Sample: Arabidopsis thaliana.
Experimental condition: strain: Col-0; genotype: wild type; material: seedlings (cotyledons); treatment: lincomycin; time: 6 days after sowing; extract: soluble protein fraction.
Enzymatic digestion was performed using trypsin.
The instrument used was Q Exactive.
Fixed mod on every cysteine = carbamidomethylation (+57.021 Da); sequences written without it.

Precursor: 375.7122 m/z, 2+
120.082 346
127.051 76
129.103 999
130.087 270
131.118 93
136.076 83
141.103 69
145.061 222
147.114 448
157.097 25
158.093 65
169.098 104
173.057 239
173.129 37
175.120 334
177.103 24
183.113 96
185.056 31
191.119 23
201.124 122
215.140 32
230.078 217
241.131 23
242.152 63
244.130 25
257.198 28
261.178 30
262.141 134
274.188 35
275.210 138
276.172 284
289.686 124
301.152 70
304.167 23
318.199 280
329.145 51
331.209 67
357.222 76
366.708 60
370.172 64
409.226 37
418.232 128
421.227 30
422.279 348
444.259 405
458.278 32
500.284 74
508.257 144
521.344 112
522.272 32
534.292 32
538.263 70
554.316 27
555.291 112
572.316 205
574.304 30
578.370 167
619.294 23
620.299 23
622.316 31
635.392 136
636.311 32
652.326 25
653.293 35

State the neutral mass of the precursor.
749.410 Da. Working: subtract the proton mass 1.00728 from the m/z, then multiply by 2.

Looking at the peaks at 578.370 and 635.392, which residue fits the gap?
It works out to 57.022, which fits glycine (G) (residue mass 57.021).

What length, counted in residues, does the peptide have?
Peptide length = 7 residues.

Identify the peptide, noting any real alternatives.
DGGVFKK, high, 99%

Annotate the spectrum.
| m/z | ion |
|---|---|
| 120.082 | imm F |
| 129.103 | y1-H2O |
| 130.087 | y1-NH3 |
| 145.061 | a2 |
| 147.114 | y1 |
| 157.097 | internal GV |
| 173.057 | b2 |
| 230.078 | b3 |
| 257.198 | y2-H2O |
| 261.178 | y4^2 |
| 275.210 | y2 |
| 276.172 | internal FK |
| 289.686 | y5^2 |
| 301.152 | a4 |
| 304.167 | internal GVF |
| 318.199 | y6^2 |
| 329.145 | b4 |
| 366.708 | prec-H2O^2 |
| 422.279 | y3 |
| 521.344 | y4 |
| 578.370 | y5 |
| 635.392 | y6 |